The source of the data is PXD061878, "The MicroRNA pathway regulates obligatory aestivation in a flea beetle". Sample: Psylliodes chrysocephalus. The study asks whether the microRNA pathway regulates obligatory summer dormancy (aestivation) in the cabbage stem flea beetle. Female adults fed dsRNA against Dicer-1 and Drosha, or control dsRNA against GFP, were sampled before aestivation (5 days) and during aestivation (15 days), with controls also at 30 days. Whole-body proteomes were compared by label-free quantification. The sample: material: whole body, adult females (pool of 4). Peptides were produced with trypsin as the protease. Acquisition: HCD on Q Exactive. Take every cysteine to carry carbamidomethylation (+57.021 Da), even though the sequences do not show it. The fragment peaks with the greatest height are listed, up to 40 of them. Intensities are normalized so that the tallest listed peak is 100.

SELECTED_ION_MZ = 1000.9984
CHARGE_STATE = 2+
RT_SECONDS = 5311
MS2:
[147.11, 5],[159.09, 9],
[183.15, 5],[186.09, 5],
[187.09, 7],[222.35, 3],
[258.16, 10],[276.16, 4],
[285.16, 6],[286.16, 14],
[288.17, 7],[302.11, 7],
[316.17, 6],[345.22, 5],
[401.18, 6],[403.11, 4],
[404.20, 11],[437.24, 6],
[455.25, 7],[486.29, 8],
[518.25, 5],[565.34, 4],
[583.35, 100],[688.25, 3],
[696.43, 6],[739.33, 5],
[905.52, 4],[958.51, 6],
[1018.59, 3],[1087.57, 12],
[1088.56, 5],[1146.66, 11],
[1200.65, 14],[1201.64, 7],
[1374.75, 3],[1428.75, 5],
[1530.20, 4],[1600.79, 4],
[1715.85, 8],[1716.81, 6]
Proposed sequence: VWDGDDILEDFLPPLEK [high]
Theoretical neutral mass: 1999.9779 Da | Precursor mass error: +2.2 ppm | Neutral mass: 1999.982 Da | Order not fixed by the main ion series: V1-W2, G4-D5, D10-F11, P14-L15
Fragment annotation:
ion	m/z
y1+	147.11
y2+	276.16
y4+	486.29
y5+	583.35
y6+	696.43
y8+	958.51
y9+	1087.57
y10+	1200.65
y12+	1428.75
y14+	1600.79
y15+	1715.85
b2+	286.16
b3+	401.18
b6+	688.25
y5-H2O+	565.34
a2+	258.16
int. WD	302.11
int. DGDD	403.11
int. PPLE	437.24
immonium W	159.09